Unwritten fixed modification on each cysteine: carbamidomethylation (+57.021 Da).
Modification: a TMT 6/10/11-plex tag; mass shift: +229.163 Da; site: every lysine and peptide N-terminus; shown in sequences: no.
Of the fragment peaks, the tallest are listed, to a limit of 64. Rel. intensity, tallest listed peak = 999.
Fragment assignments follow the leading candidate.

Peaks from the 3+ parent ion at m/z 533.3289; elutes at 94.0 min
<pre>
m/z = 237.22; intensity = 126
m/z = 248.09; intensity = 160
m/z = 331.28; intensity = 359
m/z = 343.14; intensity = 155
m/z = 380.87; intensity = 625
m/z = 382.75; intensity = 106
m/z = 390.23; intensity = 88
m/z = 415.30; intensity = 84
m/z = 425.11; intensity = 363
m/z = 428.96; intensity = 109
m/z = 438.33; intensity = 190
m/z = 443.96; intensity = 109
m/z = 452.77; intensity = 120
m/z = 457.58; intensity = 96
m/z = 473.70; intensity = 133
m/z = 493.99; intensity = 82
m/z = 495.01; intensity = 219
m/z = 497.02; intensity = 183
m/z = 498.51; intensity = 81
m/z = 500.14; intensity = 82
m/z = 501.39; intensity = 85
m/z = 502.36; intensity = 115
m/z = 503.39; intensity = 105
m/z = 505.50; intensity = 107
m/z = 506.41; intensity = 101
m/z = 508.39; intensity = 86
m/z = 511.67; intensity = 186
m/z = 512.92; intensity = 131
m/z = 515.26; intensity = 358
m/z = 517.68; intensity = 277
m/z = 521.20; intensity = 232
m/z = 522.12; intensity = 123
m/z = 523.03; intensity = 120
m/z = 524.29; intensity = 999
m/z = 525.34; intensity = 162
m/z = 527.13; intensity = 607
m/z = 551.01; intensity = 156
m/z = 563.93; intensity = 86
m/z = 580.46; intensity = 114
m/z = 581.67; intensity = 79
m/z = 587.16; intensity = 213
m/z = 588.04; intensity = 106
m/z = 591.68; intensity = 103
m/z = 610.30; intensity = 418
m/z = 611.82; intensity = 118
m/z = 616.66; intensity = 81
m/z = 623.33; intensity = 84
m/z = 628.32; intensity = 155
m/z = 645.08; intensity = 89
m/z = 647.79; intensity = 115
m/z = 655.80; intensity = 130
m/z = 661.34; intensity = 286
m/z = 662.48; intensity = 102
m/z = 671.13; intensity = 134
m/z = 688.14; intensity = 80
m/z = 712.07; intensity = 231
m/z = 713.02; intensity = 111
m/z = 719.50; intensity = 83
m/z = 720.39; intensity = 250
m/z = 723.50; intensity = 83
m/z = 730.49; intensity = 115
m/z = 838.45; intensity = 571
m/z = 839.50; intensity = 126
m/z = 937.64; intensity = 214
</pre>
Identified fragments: 331.28 is y5++, 343.14 is b1, 380.87 is y6++, 425.11 is y3, 438.33 is y7++, 524.29 is y4, 525.34 is y4 13C, 527.13 is parent-H2O+++, 610.30 is b4, 628.32 is y11++, 655.80 is b10++, 661.34 is y5, 662.48 is y5 13C, 723.50 is b5, 838.45 is b6, 839.50 is b6 13C
First choice: LPGLIDVHVHLR (prob. 99%)
Calculated mass: 1596.9667 Da
Explained intensity: 46%
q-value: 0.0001
Measured neutral mass: 1596.965 Da
Order not shown by the fragments: P2-L4, L11-R12

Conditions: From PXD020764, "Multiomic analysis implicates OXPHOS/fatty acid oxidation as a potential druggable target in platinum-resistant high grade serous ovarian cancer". This one is from Homo sapiens. The sample: material: cells; health: high grade serous ovarian cancer; extract: acetyl-lysine peptide enrichment (acetylome); multiplexed conditions: cell line pairs (platinum-sensitive and resistant), carboplatin 8 h, 24 h or vehicle, plus bridge channel. Enzyme: trypsin. Mass spectrometer Orbitrap Fusion, fragmentation CID. Fragment tolerance: 0.5 m/z.